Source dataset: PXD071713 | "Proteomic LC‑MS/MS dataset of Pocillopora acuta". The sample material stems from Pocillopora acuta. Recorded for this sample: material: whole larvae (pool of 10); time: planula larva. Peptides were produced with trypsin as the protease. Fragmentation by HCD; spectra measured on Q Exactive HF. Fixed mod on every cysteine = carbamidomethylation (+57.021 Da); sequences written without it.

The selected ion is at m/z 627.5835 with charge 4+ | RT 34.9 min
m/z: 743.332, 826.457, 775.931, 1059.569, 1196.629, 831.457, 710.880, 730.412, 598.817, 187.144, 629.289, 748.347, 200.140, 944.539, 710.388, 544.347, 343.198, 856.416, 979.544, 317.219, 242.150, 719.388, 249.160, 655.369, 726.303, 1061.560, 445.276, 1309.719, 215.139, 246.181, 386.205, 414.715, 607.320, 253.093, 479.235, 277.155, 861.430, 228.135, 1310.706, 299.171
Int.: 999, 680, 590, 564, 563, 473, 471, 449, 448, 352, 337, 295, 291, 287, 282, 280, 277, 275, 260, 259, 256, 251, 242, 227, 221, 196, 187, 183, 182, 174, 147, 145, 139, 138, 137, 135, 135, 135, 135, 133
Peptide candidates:
1. AKADQDNLTIQIHDLTGEVQAVK: 0.99
Elemental formula: C107H179N31O38
Calculated monoisotopic mass: 2506.3027 Da
Precursor mass error: +0.9 ppm
Share of listed intensity explained: 86%
Bond coverage: 17 of 22
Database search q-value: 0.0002
Precursor neutral mass: 2506.305 Da
Residues the ladder does not order: A1-K2, A3-D4, Q5-D6, G17-E18, V22-K23
Fragment matches:
| m/z | ion |
|---|---|
| 743.332 | b7 |
| 826.457 | y15++ |
| 775.931 | y14++ |
| 1059.569 | y10 |
| 1196.629 | y11 |
| 831.457 | y8 |
| 710.880 | y13-NH3++ |
| 730.412 | y7 |
| 598.817 | y11++ |
| 187.144 | LT-CO internal |
| 629.289 | b6 |
| 200.140 | b2 |
| 944.539 | y9 |
| 710.388 | y13-H2O++ |
| 544.347 | y5 |
| 343.198 | TIQ internal |
| 856.416 | b8 |
| 317.219 | y3 |
| 242.150 | IQ internal |
| 719.388 | y13++ |
| 726.303 | b7-NH3 |
| 1061.560 | y19++ |
| 445.276 | y4 |
| 1309.719 | y12 |
| 215.139 | LT internal |
| 246.181 | y2 |
| 386.205 | b4 |
| 253.093 | HD internal |
| 479.235 | b9++ |
| 228.135 | NL internal |
| 299.171 | VQA internal |